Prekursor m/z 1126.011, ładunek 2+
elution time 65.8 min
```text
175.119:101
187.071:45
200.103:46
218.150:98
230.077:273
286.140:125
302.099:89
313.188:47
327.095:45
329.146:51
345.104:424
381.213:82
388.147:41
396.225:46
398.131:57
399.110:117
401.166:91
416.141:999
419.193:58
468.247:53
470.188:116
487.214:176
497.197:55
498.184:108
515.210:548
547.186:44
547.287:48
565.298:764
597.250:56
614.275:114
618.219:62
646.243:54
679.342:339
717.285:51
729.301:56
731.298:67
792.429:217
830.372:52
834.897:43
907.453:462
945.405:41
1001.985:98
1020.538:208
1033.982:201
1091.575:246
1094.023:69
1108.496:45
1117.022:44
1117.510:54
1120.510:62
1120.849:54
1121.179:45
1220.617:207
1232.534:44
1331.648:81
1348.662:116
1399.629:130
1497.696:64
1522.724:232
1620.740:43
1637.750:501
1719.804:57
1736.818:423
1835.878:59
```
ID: NDDAVVDC(+71.04)QEAIDLNPSYAK
Match confidence: likely, 75%
Neutral mass: 2250.007 Da
Fragment assignments: 187.071: internal DA, 218.150: y2+, 230.077: b2+, 286.140: internal DAV, 302.099: internal DDA, 327.095: b3-H2O+, 329.146: internal QEA, 345.104: b3+, 381.213: y3+, 388.147: a4+, 398.131: b4-H2O+, 401.166: internal DDAV, 416.141: b4+, 419.193: internal PSYA, 468.247: y4+, 487.214: a5+, 497.197: b5-H2O+, 498.184: b5-NH3+, 515.210: b5+, 547.186: internal DC(+71.04)QE, 547.287: y5-H2O+, 565.298: y5+, 597.250: b6-NH3+, 614.275: b6+, 679.342: y6+, 729.301: b7+, 792.429: y7+, 907.453: y8+, 1020.538: y9+, 1091.575: y10+, 1117.510: precursor-NH3++, 1220.617: y11+, 1331.648: y12-NH3+, 1522.724: y13+, 1637.750: y14+, 1719.804: y15-NH3+, 1736.818: y15+, 1835.878: y16+

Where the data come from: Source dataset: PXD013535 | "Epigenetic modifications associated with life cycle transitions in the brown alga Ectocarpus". The sample under study is from Ectocarpus siliculosus. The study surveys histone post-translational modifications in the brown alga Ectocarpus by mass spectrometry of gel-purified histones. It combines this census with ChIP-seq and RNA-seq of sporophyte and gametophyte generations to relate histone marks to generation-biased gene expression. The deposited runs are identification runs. Sample conditions: strain: Ec32; material: histones from isolated nuclei; extract: acid-extracted histones, SDS-PAGE gel band, protease digest. enzyme=trypsin. Mass spectrometer Q Exactive HF-X, fragmentation HCD.